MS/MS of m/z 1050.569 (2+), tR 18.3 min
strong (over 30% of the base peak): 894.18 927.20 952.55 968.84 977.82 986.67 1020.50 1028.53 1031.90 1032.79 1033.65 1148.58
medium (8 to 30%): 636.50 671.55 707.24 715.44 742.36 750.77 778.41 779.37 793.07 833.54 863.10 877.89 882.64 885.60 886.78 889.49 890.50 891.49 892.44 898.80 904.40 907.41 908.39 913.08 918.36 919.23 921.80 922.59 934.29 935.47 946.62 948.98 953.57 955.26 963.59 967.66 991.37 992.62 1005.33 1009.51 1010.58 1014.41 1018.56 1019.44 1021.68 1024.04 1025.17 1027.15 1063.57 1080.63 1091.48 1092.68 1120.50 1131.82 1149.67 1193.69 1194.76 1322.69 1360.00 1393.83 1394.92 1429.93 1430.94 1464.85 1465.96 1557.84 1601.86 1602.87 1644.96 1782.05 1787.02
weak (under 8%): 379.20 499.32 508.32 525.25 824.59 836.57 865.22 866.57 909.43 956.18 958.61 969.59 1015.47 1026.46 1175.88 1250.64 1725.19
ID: KK[+57.0215]GQHAAEIQPLAQSHATK
Reliability: more likely than not, 65%
Precursor neutral mass: 2099.123 Da
Peak assignments: 499.32 (b4) | 525.25 (y5-18) | 636.50 (b5) | 742.36 (y7) | 778.41 (b7) | 779.37 (b7 iso1) | 889.49 (b8-18) | 890.50 (b8-17) | 894.18 (y17(2+)) | 907.41 (b8) | 927.20 (b17(2+)) | 935.47 (y9-17) | 952.55 (y9) | 953.57 (y9 iso1) | 977.82 (b18(2+) or y18-18(2+)) | 986.67 (y18(2+)) | 1020.50 (b9) | 1021.68 (b9 iso1) | 1063.57 (y10-17) | 1080.63 (y10) | 1148.58 (b10) | 1149.67 (b10 iso1) | 1193.69 (y11) | 1194.76 (y11 iso1) | 1322.69 (y12) | 1393.83 (y13) | 1394.92 (y13 iso1) | 1429.93 (b13) | 1430.94 (b13 iso1) | 1464.85 (y14) | 1465.96 (y14 iso1) | 1557.84 (b14) | 1601.86 (y15) | 1644.96 (b15) | 1782.05 (b16) | 1787.02 (y17)

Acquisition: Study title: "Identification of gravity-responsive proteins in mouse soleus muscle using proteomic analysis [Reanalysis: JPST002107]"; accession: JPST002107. Species: Mus musculus. Proteomic study of mouse soleus muscle under altered gravity (spaceflight, hypergravity and hindlimb unloading) to find gravity-responsive proteins linked to muscle and bone loss. Muscles from male C57BL/6J mice were analysed against matched controls, and soluble and insoluble protein fractions appear to have been measured separately. Soleus muscle proteins, apparently split into soluble and insoluble fractions, tryptic digestion, LC-MS/MS data-dependent acquisition on LTQ Orbitrap Elite; Mascot search against UniProt, 1% FDR; label-free quantification in Progenesis. Conditions of this sample: strain: C57BL/6J; material: soleus muscle; treatment: hypergravity. The digesting enzyme was trypsin. The spectra were recorded on LTQ Orbitrap Elite. Fragment m/z values are accurate only to about 0.5.